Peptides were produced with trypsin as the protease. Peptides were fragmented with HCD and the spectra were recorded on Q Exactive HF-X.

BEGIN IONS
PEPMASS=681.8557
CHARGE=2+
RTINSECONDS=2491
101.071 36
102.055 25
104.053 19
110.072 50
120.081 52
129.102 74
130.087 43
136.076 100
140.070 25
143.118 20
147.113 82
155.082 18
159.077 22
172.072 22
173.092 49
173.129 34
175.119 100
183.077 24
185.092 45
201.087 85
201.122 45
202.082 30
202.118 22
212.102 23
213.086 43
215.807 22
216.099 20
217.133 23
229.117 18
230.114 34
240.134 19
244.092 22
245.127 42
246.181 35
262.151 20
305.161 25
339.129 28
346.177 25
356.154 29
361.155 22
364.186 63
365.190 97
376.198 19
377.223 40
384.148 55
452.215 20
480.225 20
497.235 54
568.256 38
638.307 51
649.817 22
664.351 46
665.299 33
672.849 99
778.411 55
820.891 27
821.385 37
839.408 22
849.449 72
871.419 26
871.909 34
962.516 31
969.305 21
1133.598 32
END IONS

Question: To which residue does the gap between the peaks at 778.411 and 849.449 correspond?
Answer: A difference of 71.038 is observed; it matches alanine (A), residue mass 71.037.

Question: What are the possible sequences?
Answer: QTGNLANTSVMVK, almost certain

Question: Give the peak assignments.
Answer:
| m/z | ion |
|---|---|
| 101.071 | a1 |
| 104.053 | immonium M |
| 129.102 | y1-H2O |
| 130.087 | y1-NH3 |
| 147.113 | y1 |
| 202.118 | a2 |
| 212.102 | b2-H2O |
| 213.086 | b2-NH3 |
| 230.114 | b2 |
| 246.181 | y2 |
| 377.223 | y3 |
| 384.148 | b4-NH3 |
| 497.235 | b5-NH3 |
| 672.849 | p-H2O++ |
| 778.411 | y7 |
| 849.449 | y8 |
| 1133.598 | y11 |

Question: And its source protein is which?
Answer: Carotenoid oxygenase (Esi_0023_0168, D8LJ08), residues 184 to 196.